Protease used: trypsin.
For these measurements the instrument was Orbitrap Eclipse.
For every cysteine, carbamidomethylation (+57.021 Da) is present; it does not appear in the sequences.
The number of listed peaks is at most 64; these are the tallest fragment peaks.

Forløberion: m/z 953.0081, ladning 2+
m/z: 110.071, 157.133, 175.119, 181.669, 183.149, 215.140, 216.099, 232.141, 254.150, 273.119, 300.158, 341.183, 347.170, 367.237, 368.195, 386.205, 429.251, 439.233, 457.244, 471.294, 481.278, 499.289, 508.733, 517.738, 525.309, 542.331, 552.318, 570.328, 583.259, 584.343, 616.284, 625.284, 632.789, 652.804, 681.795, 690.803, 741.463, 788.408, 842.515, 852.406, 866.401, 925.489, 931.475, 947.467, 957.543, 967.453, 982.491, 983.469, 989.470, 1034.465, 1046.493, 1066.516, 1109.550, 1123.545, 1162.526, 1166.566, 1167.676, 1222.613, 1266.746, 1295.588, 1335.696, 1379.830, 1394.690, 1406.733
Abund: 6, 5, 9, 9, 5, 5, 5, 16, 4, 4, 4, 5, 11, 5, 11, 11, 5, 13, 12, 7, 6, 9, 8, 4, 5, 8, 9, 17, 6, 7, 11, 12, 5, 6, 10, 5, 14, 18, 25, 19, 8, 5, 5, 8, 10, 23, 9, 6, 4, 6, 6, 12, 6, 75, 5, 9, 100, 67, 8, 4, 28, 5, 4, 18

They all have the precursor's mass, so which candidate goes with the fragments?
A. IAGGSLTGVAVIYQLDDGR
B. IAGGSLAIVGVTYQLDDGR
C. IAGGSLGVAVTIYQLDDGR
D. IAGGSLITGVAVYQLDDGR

B

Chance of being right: 0.99
Explained peaks: 1123.55 y10+ | 1222.61 y11+ | 1335.70 y12+ | 967.45 y8+ | 1406.73 y13+ | 570.33 b7+ | 232.14 y2+ | 1066.52 y9+ | 347.17 y3+ | 386.21 b5+ | 368.20 b5-H2O+ | 552.32 b7-H2O+ | 175.12 y1+ | 499.29 b6+ | 542.33 a7+ | 866.40 y7+ | 471.29 a6+ | 481.28 b6-H2O+ | 157.13 a2+ | 273.12 int(AGGS)
Probable co-eluting peptide: TNPDAAAHQQQSMVLVPIDTPGVTIVR, 3+, precursor 953.50. Ions: 216.10 b2+ | 741.46 y7+ | 842.52 y8+ | 957.54 y9+ | 1034.47 b10+ | 1162.53 b11+ | 1167.68 y11+ | 1266.75 y12+ | 1379.83 y13+